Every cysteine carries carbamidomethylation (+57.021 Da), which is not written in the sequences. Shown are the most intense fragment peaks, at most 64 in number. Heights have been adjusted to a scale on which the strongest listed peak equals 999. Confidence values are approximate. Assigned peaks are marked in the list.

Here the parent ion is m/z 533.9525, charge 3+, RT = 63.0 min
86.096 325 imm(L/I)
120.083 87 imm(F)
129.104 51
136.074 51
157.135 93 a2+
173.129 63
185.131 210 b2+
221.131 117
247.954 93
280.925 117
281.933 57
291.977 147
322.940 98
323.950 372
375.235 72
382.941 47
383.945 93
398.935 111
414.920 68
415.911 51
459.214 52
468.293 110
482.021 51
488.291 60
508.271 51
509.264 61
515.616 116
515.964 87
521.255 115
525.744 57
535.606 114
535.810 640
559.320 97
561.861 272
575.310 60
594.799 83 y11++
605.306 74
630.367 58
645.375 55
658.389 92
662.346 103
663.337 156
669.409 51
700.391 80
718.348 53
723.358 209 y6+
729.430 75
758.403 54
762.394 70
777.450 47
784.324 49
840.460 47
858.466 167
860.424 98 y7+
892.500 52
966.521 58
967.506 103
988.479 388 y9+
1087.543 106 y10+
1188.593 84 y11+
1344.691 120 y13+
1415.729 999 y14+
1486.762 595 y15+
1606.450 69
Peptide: IAAGVTVGAHCFIGAR, almost certain
Modified residues: only the fixed ones
Precursor mass error: +0.3 ppm
Matched intensity: 40%
Source protein: UDP-3-O-acylglucosamine N-acyltransferase (lpxD, C3K605)
Order not fixed by the main ion series: G4-V5, G8-A9, C11-R16

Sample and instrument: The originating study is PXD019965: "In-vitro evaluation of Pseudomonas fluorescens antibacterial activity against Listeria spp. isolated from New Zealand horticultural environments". The sample was prepared from Pseudomonas fluorescens. Sample details: material: cells; medium: BHI broth; time: 24 h growth; extract: whole-cell lysate, tryptic digest. Protein cleavage by trypsin. The instrument was TripleTOF 6600.